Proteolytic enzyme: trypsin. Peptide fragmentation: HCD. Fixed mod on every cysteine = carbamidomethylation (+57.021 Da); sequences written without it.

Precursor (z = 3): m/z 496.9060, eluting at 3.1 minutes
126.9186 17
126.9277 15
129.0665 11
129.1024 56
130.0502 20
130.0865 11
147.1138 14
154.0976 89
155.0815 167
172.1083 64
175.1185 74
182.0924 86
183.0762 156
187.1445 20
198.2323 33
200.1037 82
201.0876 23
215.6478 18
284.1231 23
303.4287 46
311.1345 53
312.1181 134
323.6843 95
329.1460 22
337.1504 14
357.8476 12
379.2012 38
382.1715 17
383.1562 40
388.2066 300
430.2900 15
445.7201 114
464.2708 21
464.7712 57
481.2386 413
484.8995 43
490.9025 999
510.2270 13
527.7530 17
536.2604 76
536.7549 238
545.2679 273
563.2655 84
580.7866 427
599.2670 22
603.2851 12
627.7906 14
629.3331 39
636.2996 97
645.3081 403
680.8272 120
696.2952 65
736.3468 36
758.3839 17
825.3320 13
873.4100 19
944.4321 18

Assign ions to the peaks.
175.1185: y(1) +R
430.2900: y(3) +RV
215.6478: y(3)^2
323.6843: y(5)^2 +SE
388.2066: y(6)^2 +E
445.7201: y(7)^2 +D
481.2386: y(8)^2 +A
545.2679: y(9)^2 +Q
580.7866: y(10)^2 +A
645.3081: y(11)^2 +E
680.8272: y(12)^2 +A
200.1037: b(2) +QA
329.1460: b(3) +E
629.3331: y(5)-NH3
758.3839: y(6)-NH3
379.2012: y(6)-H2O^2
873.4100: y(7)-NH3
536.2604: y(9)-H2O^2
536.7549: y(9)-NH3^2
636.2996: y(11)-H2O^2
182.0924: b(2)-H2O
183.0762: b(2)-NH3
311.1345: b(3)-H2O
312.1181: b(3)-NH3
382.1715: b(4)-H2O
383.1562: b(4)-NH3
510.2270: b(5)-H2O
696.2952: b(7)-H2O
825.3320: b(8)-H2O
172.1083: a(2)
490.9025: precursor-H2O^3
201.0876: int(AE)

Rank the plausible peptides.
QAEAQADESERVR, 99%

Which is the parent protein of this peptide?
Tropomyosin isoforms a/b/d/f (lev-11, A0A2B4T0Y9), residues 73 to 85.

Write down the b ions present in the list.
b2 and b3.